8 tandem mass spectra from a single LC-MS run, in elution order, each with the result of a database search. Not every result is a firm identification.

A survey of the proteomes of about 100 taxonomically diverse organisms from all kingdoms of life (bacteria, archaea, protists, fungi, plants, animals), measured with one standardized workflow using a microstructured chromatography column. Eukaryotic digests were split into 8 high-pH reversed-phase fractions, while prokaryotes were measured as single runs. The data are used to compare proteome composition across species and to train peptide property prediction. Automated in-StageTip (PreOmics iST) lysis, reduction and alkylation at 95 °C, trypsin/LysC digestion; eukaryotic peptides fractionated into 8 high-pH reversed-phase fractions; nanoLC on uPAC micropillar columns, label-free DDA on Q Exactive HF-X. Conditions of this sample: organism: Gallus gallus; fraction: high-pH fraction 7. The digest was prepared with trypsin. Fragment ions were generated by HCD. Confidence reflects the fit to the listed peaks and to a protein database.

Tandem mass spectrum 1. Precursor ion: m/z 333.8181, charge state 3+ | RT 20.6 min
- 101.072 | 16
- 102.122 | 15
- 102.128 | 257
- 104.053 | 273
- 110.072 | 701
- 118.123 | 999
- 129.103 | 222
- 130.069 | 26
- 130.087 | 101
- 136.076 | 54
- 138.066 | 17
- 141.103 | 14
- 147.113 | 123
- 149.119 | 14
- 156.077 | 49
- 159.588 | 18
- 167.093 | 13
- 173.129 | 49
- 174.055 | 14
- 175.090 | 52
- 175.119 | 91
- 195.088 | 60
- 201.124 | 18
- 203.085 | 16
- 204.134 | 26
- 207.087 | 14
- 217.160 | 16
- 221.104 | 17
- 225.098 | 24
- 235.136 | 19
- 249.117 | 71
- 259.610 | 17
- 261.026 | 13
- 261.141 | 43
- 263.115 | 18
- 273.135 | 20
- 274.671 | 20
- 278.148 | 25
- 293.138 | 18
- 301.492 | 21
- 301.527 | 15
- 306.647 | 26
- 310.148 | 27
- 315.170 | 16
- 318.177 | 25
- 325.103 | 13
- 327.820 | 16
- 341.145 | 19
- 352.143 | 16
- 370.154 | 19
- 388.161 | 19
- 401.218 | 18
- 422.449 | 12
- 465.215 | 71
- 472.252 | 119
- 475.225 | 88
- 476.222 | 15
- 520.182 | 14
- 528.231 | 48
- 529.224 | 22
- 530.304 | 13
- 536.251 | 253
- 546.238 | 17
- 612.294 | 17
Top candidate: HSYHGNER (0.35); else other (0.65)
Fragment ions: imm. H at 110.07 | imm. Y at 136.08 | y1 at 175.12 | b2-H2O at 207.09 | b2 at 225.10 | b4++ at 263.12 | y5++ at 306.65 | b3-H2O at 370.15 | b3 at 388.16 | y4 at 475.23 | y5 at 612.29

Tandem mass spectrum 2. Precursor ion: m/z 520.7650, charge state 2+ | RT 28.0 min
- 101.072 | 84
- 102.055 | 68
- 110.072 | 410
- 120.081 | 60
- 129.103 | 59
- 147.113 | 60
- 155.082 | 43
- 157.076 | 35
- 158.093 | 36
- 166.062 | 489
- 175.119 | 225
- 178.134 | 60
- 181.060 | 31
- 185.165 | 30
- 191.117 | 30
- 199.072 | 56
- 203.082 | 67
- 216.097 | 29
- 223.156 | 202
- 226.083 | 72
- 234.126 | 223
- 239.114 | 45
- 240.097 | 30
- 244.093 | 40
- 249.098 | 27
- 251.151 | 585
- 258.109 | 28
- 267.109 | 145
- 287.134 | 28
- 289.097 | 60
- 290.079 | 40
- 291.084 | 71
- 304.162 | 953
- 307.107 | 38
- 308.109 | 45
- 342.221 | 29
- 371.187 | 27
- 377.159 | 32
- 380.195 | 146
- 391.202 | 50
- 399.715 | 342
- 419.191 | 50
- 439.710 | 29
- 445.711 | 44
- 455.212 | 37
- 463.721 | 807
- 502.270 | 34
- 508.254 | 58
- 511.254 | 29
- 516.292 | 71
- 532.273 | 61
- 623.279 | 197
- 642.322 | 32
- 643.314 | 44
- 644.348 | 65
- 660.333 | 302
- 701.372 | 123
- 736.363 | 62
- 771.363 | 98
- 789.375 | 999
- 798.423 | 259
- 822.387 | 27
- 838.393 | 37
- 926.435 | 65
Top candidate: IHEQIDER picked at isotope +1 (0.99)
Modifications: none
Theoretical neutral mass: 1038.5094 Da
Fragment ions: imm. Q at 101.07 | imm. E at 102.06 | imm. H at 110.07 | y1-NH3 at 158.09 | y1 at 175.12 | a2 at 223.16 | internal-HE-CO at 239.11 | internal-EQ-H2O at 240.10 | internal-HE-H2O at 249.10 | b2 at 251.15 | internal-EQ at 258.11 | internal-HE at 267.11 | y2-NH3 at 287.13 | y2 at 304.16 | b3 at 380.20 | y3 at 419.19 | y7-NH3++ at 455.21 | y7++ at 463.72 | b4 at 508.25 | precursor-H2O++ at 511.25 | y4 at 532.27 | y5-H2O at 642.32 | y5 at 660.33 | b6 at 736.36 | y6-H2O at 771.36 | y6 at 789.38 | y7 at 926.44

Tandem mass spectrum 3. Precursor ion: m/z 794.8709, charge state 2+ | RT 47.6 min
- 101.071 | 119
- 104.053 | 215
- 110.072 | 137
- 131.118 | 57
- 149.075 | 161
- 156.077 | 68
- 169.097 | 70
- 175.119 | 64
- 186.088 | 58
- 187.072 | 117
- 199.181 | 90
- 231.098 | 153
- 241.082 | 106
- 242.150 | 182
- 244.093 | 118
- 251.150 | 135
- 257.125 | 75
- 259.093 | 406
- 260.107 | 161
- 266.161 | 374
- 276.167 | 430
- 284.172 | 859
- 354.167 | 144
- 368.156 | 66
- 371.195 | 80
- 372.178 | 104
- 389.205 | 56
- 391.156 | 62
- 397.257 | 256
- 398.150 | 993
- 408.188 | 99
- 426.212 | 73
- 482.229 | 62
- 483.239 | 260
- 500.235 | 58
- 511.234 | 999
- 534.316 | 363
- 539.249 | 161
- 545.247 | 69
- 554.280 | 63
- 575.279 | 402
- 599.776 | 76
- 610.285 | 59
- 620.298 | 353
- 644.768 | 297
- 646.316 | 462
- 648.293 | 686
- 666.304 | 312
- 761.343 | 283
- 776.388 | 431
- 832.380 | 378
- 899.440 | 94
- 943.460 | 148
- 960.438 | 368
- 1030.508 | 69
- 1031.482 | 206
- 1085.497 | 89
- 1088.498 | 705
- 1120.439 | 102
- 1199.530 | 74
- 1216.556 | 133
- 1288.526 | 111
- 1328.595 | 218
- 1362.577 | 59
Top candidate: EELQGAQADAPSDTR picked at isotope +1 (0.99)
Modifications: none
Theoretical neutral mass: 1586.7172 Da
Fragment ions: imm. Q at 101.07 | y1 at 175.12 | a2 at 231.10 | b2-H2O at 241.08 | internal-QGA at 257.13 | b2 at 259.09 | y2 at 276.17 | b3-H2O at 354.17 | internal-ELQ at 371.20 | b3 at 372.18 | b4-H2O at 482.23 | b4 at 500.24 | b5-H2O at 539.25 | y5 at 575.28 | y12-H2O++ at 599.78 | b6-H2O at 610.29 | y6 at 646.32 | y7 at 761.34 | y8 at 832.38 | y9 at 960.44 | y10 at 1031.48 | y11 at 1088.50 | y12-NH3 at 1199.53 | y12 at 1216.56

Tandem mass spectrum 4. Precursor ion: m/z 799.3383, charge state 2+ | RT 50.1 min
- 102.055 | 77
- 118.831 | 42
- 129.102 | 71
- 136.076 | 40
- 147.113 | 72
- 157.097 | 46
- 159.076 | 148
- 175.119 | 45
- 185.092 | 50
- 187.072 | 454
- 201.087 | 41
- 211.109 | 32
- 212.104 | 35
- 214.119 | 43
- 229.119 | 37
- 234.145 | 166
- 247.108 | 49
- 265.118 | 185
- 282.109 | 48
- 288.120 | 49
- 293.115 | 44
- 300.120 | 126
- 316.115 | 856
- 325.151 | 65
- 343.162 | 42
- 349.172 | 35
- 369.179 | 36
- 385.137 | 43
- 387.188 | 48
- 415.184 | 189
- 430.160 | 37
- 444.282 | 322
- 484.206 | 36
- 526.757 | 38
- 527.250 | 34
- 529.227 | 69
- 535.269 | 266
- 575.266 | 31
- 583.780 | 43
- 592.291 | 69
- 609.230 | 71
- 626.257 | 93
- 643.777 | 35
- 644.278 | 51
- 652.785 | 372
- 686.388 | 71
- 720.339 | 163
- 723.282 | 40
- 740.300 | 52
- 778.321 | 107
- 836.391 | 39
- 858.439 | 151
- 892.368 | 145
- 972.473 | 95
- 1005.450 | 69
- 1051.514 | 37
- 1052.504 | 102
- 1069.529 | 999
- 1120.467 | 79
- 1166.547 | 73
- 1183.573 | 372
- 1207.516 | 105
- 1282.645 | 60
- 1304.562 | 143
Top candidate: EYPSDLNGNEESDK picked at isotope +1 (0.98)
Modifications: none
Theoretical neutral mass: 1595.6587 Da
Fragment ions: a1 at 102.06 | y1-H2O at 129.10 | imm. Y at 136.08 | y1 at 147.11 | a2 at 265.12 | internal-PSD-H2O at 282.11 | b2 at 293.12 | internal-PSD at 300.12 | internal-DLN at 343.16 | y3 at 349.17 | internal-GNEE at 430.16 | internal-PSDLN at 527.25 | y12-H2O++ at 643.78 | y12-H2O++ isotope at 644.28 | y12++ at 652.79 | y7 at 778.32 | y8 at 892.37 | y9 at 1005.45 | y10 at 1120.47 | y11 at 1207.52 | y12 at 1304.56

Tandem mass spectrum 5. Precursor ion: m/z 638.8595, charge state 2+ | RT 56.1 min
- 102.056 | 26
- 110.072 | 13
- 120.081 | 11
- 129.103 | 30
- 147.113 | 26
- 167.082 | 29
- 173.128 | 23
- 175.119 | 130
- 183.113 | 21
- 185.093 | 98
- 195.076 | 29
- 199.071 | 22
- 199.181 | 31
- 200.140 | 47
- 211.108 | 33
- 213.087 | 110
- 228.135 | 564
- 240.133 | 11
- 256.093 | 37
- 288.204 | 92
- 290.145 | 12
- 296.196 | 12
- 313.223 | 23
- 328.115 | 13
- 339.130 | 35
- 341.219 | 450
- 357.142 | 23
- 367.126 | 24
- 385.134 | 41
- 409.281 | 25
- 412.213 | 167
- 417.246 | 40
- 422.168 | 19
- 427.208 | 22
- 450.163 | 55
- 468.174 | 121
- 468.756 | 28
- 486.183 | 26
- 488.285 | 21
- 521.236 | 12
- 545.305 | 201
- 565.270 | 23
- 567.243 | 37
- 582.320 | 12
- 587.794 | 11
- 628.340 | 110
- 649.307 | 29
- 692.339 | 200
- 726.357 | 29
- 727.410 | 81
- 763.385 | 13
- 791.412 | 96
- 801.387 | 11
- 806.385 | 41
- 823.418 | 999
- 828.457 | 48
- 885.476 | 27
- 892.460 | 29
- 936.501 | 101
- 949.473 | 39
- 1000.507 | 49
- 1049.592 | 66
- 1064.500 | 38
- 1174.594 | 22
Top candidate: INLIPNK[+57.0215]HDR (0.70); else other (0.30)
Fragment ions: imm. H at 110.07 | y1 at 175.12 | a2 at 200.14 | b2-NH3 at 211.11 | b2 at 228.14 | y2 at 290.15 | a3 at 313.22 | b3 at 341.22 | y6++ at 412.21 | b7-NH3++ at 417.25 | y3 at 427.21 | y7++ at 468.76 | y9++ at 582.32 | internal-PNK[+57.0215]HD at 649.31 | y6-NH3 at 806.39 | y6 at 823.42 | y7 at 936.50 | y8 at 1049.59

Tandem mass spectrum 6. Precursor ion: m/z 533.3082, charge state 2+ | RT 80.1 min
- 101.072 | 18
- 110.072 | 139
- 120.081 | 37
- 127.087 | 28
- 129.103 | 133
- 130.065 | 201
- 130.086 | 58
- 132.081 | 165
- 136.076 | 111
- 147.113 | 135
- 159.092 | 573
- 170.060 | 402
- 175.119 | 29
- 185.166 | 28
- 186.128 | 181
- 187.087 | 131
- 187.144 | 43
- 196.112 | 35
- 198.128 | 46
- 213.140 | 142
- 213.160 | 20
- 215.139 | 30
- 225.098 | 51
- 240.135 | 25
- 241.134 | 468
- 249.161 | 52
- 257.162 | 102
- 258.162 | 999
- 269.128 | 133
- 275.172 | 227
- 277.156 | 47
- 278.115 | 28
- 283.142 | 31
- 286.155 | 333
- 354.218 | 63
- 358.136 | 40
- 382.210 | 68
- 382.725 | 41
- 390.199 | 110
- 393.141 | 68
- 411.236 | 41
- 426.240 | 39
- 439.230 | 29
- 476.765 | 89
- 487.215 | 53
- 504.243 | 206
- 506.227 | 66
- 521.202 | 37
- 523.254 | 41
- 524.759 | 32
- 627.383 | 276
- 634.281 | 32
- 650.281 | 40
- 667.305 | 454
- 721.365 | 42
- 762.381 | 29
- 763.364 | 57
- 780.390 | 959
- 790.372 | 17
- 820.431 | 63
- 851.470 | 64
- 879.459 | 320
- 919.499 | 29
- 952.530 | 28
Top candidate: ITSHPGQVVK (0.90)
Modifications: none
Theoretical neutral mass: 1064.5978 Da
Fragment ions: imm. Q at 101.07 | imm. H at 110.07 | y1-H2O at 129.10 | y1-NH3 at 130.09 | y1 at 147.11 | a2 at 187.14 | b2 at 215.14 | y7++ at 382.73 | a4 at 411.24 | y8++ at 426.24 | b4 at 439.23 | y9++ at 476.77 | y6 at 627.38 | b7 at 721.37 | b8 at 820.43 | y8 at 851.47 | b9 at 919.50 | y9 at 952.53

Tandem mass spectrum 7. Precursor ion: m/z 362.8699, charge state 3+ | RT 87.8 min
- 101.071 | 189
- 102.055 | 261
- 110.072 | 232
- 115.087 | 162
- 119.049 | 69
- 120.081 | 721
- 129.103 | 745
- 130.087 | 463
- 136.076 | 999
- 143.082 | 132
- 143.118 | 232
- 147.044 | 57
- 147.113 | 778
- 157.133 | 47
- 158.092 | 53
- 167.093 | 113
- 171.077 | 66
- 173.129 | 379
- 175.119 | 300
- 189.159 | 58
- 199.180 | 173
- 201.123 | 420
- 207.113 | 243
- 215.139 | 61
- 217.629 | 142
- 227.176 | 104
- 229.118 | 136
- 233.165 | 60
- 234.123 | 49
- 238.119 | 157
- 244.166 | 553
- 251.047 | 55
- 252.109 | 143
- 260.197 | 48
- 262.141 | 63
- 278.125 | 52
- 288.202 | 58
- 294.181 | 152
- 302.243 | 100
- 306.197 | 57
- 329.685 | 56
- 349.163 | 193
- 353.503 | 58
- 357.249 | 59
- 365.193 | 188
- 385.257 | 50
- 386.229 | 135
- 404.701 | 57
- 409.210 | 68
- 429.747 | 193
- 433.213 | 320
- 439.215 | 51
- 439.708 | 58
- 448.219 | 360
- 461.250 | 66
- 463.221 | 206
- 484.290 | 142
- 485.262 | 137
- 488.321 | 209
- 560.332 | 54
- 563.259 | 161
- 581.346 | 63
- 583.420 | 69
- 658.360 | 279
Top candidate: VESLGH[+57.0215]IFK (0.70); else other (0.30)
Fragment ions: imm. E at 102.06 | imm. H at 110.07 | imm. F at 120.08 | y1-H2O at 129.10 | y1-NH3 at 130.09 | y1 at 147.11 | a2 at 201.12 | b2 at 229.12 | y2 at 294.18 | y5++ at 329.69 | internal-LGH[+57.0215] at 365.19 | y6++ at 386.23 | y7++ at 429.75 | y8-H2O++ at 485.26 | y5 at 658.36

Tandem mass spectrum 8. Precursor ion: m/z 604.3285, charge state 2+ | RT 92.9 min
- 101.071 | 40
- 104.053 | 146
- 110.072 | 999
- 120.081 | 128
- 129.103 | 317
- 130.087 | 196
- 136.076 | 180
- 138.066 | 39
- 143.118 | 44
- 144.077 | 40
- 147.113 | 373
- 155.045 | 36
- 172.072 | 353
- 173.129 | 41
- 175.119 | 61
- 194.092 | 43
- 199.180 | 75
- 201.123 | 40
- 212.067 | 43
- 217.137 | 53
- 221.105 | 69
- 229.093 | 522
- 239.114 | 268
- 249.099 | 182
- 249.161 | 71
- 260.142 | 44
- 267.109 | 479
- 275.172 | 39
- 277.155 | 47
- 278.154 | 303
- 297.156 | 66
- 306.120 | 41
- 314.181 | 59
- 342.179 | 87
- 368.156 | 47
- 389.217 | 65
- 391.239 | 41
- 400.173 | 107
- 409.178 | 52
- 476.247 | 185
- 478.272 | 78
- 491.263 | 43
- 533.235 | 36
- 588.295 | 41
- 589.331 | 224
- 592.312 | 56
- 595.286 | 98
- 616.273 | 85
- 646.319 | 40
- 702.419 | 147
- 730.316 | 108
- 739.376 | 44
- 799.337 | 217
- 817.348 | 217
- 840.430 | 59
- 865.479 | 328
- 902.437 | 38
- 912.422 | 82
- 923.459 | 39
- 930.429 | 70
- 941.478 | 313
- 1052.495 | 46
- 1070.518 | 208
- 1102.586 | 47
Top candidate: NGGIYILSNQK picked at isotope +1 (0.99)
Modifications: none
Theoretical neutral mass: 1205.6404 Da
Fragment ions: imm. Q at 101.07 | y1-H2O at 129.10 | y1-NH3 at 130.09 | imm. Y at 136.08 | a2 at 144.08 | y1 at 147.11 | b2-NH3 at 155.05 | b2 at 172.07 | b3-NH3 at 212.07 | b3 at 229.09 | y2 at 275.17 | a4 at 314.18 | b4 at 342.18 | y3 at 389.22 | y4 at 476.25 | y5 at 589.33 | y6 at 702.42 | y7 at 865.48